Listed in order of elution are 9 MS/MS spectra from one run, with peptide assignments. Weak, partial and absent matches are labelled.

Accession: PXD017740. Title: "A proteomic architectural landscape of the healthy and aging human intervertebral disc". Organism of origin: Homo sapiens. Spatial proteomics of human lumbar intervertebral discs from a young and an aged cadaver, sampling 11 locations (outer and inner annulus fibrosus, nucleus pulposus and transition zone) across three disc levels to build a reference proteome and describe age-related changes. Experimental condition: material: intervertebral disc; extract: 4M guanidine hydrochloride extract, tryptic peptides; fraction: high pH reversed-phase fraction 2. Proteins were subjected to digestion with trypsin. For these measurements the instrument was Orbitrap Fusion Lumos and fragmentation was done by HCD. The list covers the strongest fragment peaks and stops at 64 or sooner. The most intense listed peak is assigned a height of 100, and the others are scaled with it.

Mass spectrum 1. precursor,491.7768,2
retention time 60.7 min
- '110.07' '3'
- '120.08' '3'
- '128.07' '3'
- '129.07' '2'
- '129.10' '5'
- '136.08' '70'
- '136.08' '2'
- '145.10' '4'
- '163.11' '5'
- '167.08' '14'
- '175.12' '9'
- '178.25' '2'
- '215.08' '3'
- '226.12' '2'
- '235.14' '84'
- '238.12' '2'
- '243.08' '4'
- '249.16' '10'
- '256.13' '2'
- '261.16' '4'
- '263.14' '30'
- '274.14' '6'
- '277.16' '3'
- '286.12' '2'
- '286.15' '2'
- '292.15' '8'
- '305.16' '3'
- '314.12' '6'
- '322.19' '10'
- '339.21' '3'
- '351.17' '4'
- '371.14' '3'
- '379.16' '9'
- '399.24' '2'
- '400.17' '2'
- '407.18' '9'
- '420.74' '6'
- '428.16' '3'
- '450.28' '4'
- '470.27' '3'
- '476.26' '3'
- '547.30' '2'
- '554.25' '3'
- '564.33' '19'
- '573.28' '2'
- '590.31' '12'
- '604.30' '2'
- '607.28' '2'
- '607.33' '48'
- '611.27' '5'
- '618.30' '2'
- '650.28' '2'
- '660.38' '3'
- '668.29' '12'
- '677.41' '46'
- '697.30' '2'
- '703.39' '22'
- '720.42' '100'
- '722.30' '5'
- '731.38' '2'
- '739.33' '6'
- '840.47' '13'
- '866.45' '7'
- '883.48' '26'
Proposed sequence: no peptide assigned

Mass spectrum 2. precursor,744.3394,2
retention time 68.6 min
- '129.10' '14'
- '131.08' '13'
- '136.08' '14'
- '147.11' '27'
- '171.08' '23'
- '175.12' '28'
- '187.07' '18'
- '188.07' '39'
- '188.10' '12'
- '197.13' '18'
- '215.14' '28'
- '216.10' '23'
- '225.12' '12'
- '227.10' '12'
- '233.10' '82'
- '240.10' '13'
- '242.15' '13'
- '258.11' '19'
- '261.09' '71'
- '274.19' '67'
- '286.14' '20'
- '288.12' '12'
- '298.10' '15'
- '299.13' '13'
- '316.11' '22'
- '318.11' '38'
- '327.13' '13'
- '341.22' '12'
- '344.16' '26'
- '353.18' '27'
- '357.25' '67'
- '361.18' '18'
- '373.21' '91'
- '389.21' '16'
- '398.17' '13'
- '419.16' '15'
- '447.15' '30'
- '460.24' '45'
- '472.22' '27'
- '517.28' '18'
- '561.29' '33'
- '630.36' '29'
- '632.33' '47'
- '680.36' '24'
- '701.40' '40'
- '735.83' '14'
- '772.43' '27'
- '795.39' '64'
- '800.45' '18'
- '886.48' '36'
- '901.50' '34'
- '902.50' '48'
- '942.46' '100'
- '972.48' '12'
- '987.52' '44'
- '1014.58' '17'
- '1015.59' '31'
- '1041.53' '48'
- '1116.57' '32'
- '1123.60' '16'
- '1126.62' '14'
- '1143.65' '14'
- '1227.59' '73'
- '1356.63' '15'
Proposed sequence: MEGEVFYATSPEK
Match probability: 0.99
Runners-up: none close
Explained peaks: 129.10: y1-H2O; 136.08: imm(Y); 147.11: y1; 187.07: int(EG); 227.10: int(PE); 233.10: a2; 261.09: b2; 286.14: int(GEV); 298.10: int(EGE-H2O); 316.11: int(EGE); 318.11: b3; 373.21: y3; 419.16: a4; 447.15: b4; 460.24: y4; 561.29: y5; 632.33: y6; 735.83: p-NH3++; 795.39: y7; 942.46: y8; 1041.53: y9; 1227.59: y11; 1356.63: y12

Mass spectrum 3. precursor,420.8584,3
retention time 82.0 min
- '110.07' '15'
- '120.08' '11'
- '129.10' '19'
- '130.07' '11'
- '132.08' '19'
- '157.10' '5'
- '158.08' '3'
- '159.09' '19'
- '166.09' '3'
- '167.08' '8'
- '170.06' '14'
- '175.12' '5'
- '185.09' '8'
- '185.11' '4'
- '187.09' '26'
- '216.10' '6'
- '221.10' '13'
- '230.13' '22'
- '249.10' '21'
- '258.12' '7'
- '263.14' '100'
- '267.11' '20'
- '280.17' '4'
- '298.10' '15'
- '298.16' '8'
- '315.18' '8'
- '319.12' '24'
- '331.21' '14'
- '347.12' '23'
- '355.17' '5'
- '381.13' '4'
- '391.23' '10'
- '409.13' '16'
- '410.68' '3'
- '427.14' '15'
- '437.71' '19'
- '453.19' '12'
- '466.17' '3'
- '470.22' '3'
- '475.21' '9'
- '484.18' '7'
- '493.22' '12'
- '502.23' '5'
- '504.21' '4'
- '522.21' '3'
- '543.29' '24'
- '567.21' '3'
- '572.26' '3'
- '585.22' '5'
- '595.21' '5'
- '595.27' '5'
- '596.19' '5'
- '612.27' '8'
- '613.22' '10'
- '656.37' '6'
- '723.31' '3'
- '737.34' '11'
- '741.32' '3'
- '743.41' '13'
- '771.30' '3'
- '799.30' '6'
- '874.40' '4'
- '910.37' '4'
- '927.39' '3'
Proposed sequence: AWEHC(+57.02)WKPF
Match probability: 0.99
Runners-up: none close
Explained peaks: 110.07: imm(H); 120.08: imm(F); 159.09: imm(W); 166.09: y1; 230.13: a2; 258.12: b2; 263.14: y2; 391.23: y3; 409.13: int(EHC(+57.02)-H2O); 427.14: int(EHC(+57.02)); 437.71: y6++; 453.19: int(WEH); 475.21: int(C(+57.02)WK); 484.18: int(HC(+57.02)W); 493.22: y7-H2O++; 502.23: y7++; 572.26: int(C(+57.02)WKP); 595.27: y8++; 612.27: int(HC(+57.02)WK); 613.22: int(WEHC(+57.02)); 737.34: y5; 874.40: y6

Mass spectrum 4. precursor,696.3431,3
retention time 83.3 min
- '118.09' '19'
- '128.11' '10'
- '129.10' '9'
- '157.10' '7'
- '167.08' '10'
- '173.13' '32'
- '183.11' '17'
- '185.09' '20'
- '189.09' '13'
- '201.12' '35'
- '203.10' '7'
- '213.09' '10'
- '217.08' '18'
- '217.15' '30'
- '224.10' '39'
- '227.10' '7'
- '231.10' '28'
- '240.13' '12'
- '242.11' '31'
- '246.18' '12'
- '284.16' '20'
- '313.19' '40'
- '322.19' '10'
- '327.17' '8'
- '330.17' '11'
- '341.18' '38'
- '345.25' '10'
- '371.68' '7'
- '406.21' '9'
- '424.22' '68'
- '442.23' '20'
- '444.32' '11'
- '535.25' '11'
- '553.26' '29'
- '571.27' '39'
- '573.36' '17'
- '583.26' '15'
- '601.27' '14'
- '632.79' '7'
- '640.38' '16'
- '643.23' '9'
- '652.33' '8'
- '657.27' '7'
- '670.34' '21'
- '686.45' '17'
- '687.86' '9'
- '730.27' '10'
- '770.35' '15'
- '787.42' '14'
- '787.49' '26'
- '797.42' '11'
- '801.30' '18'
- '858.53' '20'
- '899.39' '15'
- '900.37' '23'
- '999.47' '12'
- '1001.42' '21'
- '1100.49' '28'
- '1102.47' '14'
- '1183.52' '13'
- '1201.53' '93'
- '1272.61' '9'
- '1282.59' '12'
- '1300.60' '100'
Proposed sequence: VTTVASHTSDSDVPSGVTEVV
Match probability: 0.90
Runners-up: none close
Explained peaks: 118.09: y1; 173.13: a2; 183.11: b2-H2O; 201.12: b2; 217.15: y2; 224.10: int(PSG-H2O); 242.11: int(PSG); 284.16: b3-H2O; 330.17: int(VTE); 341.18: int(VPSG); 442.23: int(PSGVT); 571.27: int(PSGVTE); 601.27: b12++; 787.42: y8; 797.42: b8; 999.47: b10; 1183.52: b12-H2O; 1201.53: b12; 1272.61: a13; 1282.59: b13-H2O; 1300.60: b13

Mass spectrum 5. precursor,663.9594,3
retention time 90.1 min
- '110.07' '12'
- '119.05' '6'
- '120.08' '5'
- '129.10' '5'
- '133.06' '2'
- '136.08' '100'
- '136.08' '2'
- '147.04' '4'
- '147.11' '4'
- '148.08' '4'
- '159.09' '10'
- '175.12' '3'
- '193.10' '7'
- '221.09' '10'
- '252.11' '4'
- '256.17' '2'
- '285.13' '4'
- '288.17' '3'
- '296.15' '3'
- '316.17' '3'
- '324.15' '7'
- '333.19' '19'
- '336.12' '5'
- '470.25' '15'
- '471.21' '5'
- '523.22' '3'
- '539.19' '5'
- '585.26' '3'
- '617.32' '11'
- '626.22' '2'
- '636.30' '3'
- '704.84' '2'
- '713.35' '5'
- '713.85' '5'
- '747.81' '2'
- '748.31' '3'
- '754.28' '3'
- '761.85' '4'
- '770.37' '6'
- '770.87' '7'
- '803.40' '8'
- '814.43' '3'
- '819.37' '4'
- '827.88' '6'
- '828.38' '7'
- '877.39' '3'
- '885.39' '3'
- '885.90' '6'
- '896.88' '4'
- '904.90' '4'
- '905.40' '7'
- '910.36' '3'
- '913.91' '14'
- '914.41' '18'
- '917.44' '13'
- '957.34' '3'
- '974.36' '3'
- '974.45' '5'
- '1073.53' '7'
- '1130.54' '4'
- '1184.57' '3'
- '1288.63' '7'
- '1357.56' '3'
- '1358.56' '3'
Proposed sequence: YGDN(+0.98)NHSQGVNWFHWK
Match probability: 0.75
Runners-up: YGDNN(+0.98)HSQGVNWFHWK, 0.25
Positional isomers that this scan does not fully resolve.
Explained peaks for the leading candidate: 110.07: imm(H); 120.08: imm(F); 129.10: y1-H2O; 136.08: imm(Y); 147.11: y1; 159.09: imm(W); 193.10: a2; 221.09: b2; 252.11: int(NH); 285.13: int(FH); 296.15: int(HW-CO); 316.17: y2-NH3; 324.15: int(HW); 333.19: y2; 336.12: b3; 470.25: y3; 471.21: int(WFH); 585.26: int(NWFH); 617.32: y4; 636.30: y10-NH3++; 704.84: y11-NH3++; 713.35: y11++; 713.85: y11++ M+1; 761.85: y12-NH3++; 770.37: y12++; 770.87: y12++ M+1; 803.40: y5; 819.37: y13-NH3++; 827.88: y13++; 828.38: y13++ M+1; 885.39: y14++; 885.90: y14++ M+1; 904.90: y15-H2O++; 905.40: y15-NH3++; 913.91: y15++; 914.41: y15++ M+1; 917.44: y6; 957.34: b9-NH3; 974.36: b9; 1073.53: y8; 1184.57: y9-NH3; 1288.63: y10

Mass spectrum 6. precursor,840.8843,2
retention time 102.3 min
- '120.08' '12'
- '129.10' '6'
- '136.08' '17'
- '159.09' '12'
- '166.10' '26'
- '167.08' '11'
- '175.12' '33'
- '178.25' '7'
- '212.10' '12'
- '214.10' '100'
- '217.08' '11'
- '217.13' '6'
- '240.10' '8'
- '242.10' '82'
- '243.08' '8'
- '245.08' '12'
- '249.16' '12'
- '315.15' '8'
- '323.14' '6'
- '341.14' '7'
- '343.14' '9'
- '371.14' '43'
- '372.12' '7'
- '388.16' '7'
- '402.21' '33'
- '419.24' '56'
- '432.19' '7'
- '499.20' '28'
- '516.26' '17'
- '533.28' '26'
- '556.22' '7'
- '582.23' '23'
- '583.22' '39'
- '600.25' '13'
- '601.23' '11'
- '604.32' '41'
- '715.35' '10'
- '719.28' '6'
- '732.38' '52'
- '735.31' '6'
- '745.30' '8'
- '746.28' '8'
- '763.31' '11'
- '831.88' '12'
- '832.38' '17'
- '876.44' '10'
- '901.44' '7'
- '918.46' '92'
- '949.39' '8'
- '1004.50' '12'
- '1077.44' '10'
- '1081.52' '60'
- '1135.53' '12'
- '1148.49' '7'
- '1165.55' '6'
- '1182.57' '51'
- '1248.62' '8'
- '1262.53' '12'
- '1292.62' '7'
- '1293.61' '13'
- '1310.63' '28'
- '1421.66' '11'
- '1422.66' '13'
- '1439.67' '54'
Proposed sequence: QME(-18.01)QTYWQANPFR
Match probability: 0.80
Runners-up: anything else, 0.20
Explained peaks: 120.08: imm(F); 136.08: imm(Y); 159.09: imm(W); 175.12: y1; 212.10: int(NP); 240.10: int(E(-18.01)Q); 242.10: b2-H2O; 243.08: b2-NH3; 315.15: int(WQ); 323.14: int(E(-18.01)QT-H2O); 341.14: int(E(-18.01)QT); 343.14: a3; 371.14: b3; 402.21: y3-NH3; 419.24: y3; 499.20: b4; 516.26: y4-NH3; 533.28: y4; 582.23: b5-H2O; 583.22: b5-NH3; 600.25: b5; 604.32: y5; 715.35: y6-NH3; 732.38: y6; 735.31: a6; 745.30: b6-H2O; 746.28: b6-NH3; 763.31: b6; 831.88: p-H2O++; 832.38: p-NH3++; 901.44: y7-NH3; 918.46: y7; 949.39: b7; 1077.44: b8; 1081.52: y8; 1148.49: b9; 1165.55: y9-NH3; 1182.57: y9; 1262.53: b10; 1292.62: y10-H2O; 1293.61: y10-NH3; 1310.63: y10; 1421.66: y11; 1422.66: y11 M+1

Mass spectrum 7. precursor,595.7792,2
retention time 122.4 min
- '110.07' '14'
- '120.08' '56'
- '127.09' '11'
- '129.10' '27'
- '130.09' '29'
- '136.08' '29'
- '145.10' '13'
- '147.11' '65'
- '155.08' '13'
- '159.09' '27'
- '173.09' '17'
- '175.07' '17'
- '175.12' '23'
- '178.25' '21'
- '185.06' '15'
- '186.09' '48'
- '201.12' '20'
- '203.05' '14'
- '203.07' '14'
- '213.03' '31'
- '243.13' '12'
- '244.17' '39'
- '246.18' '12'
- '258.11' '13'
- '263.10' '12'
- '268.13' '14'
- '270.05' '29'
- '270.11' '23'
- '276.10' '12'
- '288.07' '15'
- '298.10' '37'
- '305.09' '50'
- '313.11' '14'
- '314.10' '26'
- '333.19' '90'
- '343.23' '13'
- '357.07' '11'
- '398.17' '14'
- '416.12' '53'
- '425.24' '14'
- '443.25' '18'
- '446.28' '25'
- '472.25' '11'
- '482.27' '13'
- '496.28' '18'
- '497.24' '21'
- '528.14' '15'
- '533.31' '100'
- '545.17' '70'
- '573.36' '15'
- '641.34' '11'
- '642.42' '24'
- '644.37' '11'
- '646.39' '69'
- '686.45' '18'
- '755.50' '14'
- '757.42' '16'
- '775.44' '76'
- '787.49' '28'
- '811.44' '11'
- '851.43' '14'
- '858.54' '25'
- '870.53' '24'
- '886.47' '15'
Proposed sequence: C(+57.02)SGQ(-17.03)ELSLWK
Match probability: 0.40
Runners-up: anything else, 0.60
Explained peaks: 129.10: y1-H2O; 130.09: y1-NH3; 147.11: y1; 159.09: imm(W); 201.12: int(LS); 243.13: int(EL); 298.10: int(GQ(-17.03)E); 305.09: b3; 333.19: y2; 416.12: b4; 443.25: int(ELSL); 446.28: y3; 472.25: y8++; 528.14: b5-NH3; 533.31: y4; 545.17: b5; 646.39: y5; 757.42: y6-H2O; 775.44: y6; 886.47: y7

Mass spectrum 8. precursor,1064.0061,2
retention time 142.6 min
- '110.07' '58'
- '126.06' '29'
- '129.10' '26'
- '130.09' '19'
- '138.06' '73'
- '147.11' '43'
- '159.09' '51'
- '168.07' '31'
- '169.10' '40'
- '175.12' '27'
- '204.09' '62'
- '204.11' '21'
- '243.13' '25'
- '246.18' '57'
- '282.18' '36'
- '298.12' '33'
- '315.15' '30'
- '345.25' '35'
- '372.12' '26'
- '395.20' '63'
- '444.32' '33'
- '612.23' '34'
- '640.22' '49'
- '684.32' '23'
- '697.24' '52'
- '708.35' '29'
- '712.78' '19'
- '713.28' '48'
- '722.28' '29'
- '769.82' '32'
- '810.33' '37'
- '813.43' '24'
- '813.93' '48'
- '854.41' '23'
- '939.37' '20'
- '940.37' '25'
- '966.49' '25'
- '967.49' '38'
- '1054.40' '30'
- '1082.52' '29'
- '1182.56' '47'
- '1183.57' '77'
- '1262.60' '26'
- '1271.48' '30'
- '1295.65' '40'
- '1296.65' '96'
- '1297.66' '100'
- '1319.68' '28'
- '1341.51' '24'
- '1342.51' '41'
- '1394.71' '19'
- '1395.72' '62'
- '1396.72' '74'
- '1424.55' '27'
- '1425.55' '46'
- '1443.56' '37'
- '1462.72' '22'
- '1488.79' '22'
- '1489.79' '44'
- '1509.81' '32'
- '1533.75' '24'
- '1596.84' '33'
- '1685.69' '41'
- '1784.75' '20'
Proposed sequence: GSDSDASLVITDLTLEDYGR
Match probability: 0.85
Runners-up: anything else, 0.15
Explained peaks: 175.12: y1; 395.20: y3; 966.49: y8; 1182.56: y10; 1295.65: y11; 1394.71: y12; 1489.79: y13-H2O

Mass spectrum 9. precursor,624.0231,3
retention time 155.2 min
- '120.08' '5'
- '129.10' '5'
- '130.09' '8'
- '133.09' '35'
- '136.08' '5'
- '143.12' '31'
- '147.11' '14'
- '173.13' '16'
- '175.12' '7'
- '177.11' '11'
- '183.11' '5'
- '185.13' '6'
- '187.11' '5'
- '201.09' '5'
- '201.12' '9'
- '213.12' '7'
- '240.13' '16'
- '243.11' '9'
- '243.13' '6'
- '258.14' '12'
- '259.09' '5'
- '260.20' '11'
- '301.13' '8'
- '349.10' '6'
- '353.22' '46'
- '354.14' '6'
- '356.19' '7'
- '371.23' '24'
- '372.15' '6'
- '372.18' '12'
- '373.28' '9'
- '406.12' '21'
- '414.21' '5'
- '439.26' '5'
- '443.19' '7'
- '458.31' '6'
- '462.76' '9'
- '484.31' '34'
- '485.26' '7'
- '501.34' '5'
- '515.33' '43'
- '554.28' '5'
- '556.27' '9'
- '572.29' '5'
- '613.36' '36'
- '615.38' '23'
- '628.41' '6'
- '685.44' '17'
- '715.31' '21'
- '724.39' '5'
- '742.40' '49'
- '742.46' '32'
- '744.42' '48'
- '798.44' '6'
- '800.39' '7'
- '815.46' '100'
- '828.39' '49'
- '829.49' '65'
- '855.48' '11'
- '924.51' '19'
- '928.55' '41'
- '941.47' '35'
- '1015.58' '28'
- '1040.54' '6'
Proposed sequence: (+57.02)-LSLLEELSLAENQLLK
Match probability: 0.70
Runners-up: anything else, 0.30
Explained peaks: 129.10: y1-H2O; 130.09: y1-NH3; 143.12: a1; 147.11: y1; 173.13: int(SL-CO); 183.11: int(SL-H2O); 185.13: int(LA); 201.09: int(AE); 201.12: int(SL); 240.13: b2-H2O; 243.11: int(NQ); 243.13: int(LE); 258.14: b2; 259.09: int(EE); 260.20: y2; 353.22: b3-H2O; 354.14: int(ENQ-H2O); 356.19: int(NQL); 371.23: b3; 372.15: int(ENQ); 372.18: int(LEE); 373.28: y3; 443.19: int(AENQ); 484.31: b4; 485.26: int(LLEE); 501.34: y4; 613.36: b5; 615.38: y5; 724.39: b6-H2O; 742.40: b6; 744.42: y6; 798.44: y7-NH3; 815.46: y7; 855.48: b7; 924.51: b8-H2O; 928.55: y8; 1015.58: y9